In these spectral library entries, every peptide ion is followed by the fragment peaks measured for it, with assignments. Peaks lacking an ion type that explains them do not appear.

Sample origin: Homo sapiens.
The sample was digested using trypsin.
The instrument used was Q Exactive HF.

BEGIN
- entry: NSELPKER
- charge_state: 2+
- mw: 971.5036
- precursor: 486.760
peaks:
174.088|18 "a2"
175.120|23 "y1"
184.072|7 "b2-H2O"
185.057|5 "b2-NH3"
189.088|4 "SE-CO internal"
202.083|34 "b2"
217.083|10 "SE internal"
226.156|6 "PK internal"
265.159|12 "y4(2+)"
304.162|4 "y2"
313.115|12 "b3-H2O"
314.099|7 "b3-NH3"
321.702|6 "y5(2+)"
331.126|22 "b3"
429.739|8 "y7(2+)"
432.259|5 "y3"
478.251|9 "precursor-NH3(2+)"
512.286|7 "y4-NH3"
529.311|100 "y4"
642.396|33 "y5"
753.429|4 "y6-H2O"
771.439|26 "y6"
858.471|10 "y7"
END
ID confidence: 99%